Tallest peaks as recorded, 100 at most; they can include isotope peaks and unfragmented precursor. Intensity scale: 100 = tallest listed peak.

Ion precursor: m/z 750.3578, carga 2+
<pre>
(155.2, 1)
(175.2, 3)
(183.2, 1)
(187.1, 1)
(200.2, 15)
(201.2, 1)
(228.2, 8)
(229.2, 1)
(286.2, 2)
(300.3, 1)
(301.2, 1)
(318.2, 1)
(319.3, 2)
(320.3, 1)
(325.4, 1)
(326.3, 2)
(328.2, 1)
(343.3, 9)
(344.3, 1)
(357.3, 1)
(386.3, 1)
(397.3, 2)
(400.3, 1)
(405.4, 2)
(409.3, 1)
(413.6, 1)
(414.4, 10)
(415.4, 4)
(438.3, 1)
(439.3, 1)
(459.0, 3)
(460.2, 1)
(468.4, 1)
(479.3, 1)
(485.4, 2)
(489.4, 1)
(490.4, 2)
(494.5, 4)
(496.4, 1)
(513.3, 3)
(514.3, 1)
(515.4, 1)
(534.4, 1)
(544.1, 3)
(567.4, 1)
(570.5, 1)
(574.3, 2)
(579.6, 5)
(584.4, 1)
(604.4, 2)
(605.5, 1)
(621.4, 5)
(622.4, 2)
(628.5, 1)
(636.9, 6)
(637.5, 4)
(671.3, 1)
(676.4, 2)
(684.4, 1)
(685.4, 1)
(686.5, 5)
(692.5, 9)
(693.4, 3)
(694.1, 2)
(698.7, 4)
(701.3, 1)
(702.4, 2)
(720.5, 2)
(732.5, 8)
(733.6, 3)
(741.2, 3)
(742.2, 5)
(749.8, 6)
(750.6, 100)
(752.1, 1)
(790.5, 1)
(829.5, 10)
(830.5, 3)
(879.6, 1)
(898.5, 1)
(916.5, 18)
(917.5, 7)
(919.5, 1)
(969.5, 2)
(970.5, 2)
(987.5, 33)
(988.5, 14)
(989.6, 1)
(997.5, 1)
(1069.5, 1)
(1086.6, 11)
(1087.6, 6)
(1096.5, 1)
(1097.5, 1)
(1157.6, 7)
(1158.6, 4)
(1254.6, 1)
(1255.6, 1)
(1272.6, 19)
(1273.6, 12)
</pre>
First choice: NIDAVASHASETER, firm
Molecular formula: C60H98N20O25
Calculated monoisotopic mass: 1498.7012 Da
Precursor error: -0.1 ppm
Matched peaks: 987.5 y9+, 1272.6 y12+, 916.5 y8+, 200.2 a2+, 988.5 y9+ iso1, 1273.6 y12+ iso1, 1086.6 y10+, 829.5 y7+, 414.4 b4+, 692.5 y6+, 343.3 b3+, 228.2 b2+, 1157.6 y11+, 917.5 y8+ iso1, 636.9 y12++, 1087.6 y10+ iso1, 621.4 y5+, 579.6 y11++, 494.5 y9++, 1158.6 y11+ iso1, 830.5 y7+ iso1, 513.3 b5+, 544.1 y10++, 459.0 y8++, 175.2 y1+, 741.2 precursor-H2O++, 485.4 a5+, 397.3 b4-NH3+, 604.4 y5-NH3+, 405.4 y3+, 326.3 b3-NH3+, 286.2 y2-H2O+, 970.5 y9-NH3+, 969.5 y9-H2O+, 622.4 y5+ iso1, 1255.6 y12-NH3+, 386.3 a4+, 584.4 b6+, 514.3 b5+ iso1, 496.4 b5-NH3+, 898.5 y8-H2O+, 534.4 y4+, 790.5 b8-H2O+, 1254.6 y12-H2O+, 567.4 b6-NH3+, 879.6 b9+, 671.3 b7+, 1069.5 y10-NH3+, 605.5 y5-NH3+ iso1

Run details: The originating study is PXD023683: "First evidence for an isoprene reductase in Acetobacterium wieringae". The protease used was trypsin. Note that the data were acquired on Orbitrap Fusion Lumos with HCD fragmentation. MS2 resolution: low (0.5 m/z tolerance).